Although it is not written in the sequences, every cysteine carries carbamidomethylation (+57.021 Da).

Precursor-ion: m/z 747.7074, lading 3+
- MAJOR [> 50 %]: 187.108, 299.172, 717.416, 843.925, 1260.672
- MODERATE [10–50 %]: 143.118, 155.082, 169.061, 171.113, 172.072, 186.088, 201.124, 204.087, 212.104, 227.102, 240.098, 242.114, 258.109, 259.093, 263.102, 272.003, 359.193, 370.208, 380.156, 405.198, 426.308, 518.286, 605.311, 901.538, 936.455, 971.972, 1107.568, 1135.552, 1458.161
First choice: IGQAGEFDYSGSQAIKALKEE
Confidence in the match: 0.90
Chemical formula: C98H153N25O35
Calculated monoisotopic mass: 2240.0961 Da
Precursor mass error: +1.9 ppm
Organism: Mus musculus
Residues the ladder does not order: I1-G2, G5-Y9, S10-Q13, A14-I15, K16-A17, K19-E21
Fragment matches:
m/z 299.172: b3
m/z 717.416: y6
m/z 1260.672: y12
m/z 259.093: y2-H2O
m/z 405.198: y3
m/z 936.455: y17++
m/z 901.538: y8
m/z 186.088: int GQ
m/z 171.113: b2
m/z 971.972: y18++
m/z 263.102: int FD
m/z 518.286: y4
m/z 258.109: int AGE
m/z 370.208: b4
m/z 426.308: int IKAL
m/z 240.098: int AGE-H2O
m/z 143.118: a2

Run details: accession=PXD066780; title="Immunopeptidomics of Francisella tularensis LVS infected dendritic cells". MHC-II (I-Ab) complexes were immunoprecipitated with Y-3P antibody, acid-eluted and cleaned by SCX and C18 solid-phase extraction. Bacterial pellets were lysed in SDC and digested with Lys-C/trypsin. Nano-LC C18 reversed phase with positive-mode HCD DDA on a Q Exactive. These peptides were analyzed without prior protease digestion. MS/MS acquired on Q Exactive.